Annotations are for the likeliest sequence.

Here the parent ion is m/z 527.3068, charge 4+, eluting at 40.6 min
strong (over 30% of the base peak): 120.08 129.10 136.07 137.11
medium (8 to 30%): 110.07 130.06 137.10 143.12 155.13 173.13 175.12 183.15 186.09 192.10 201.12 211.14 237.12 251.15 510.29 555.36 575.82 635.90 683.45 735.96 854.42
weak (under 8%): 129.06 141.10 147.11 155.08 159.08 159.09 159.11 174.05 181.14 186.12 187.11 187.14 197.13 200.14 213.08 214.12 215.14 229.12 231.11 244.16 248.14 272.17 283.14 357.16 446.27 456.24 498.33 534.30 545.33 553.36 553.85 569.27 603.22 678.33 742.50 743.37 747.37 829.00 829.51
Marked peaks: imm. F (120.08), imm. Y (136.07), y1 (175.12), a2 (237.12), y2 (272.17), y4 (498.33), y10-NH3(2+) (553.85), y11(2+) (635.90), y6 (683.45), y13(2+) (735.96), y15(2+) (829.00)
Top candidate: YTGQSVSLFQALKKGLIPR (confidence 90%)
Modifications: none | Calculated mass: 2105.1997 Da | Backbone bonds with an ion: 7 of 18 | From protein: Plectin (PLEC, Q15149) | Protein's organism: Homo sapiens

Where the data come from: The sample derives from Homo sapiens. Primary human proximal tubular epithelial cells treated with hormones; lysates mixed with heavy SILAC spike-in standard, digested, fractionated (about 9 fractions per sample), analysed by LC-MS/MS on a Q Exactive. Sample conditions: material: primary proximal tubular epithelial cells; method: SILAC spike-in (heavy reference), Q Exactive. The technique used to fragment the peptides was HCD.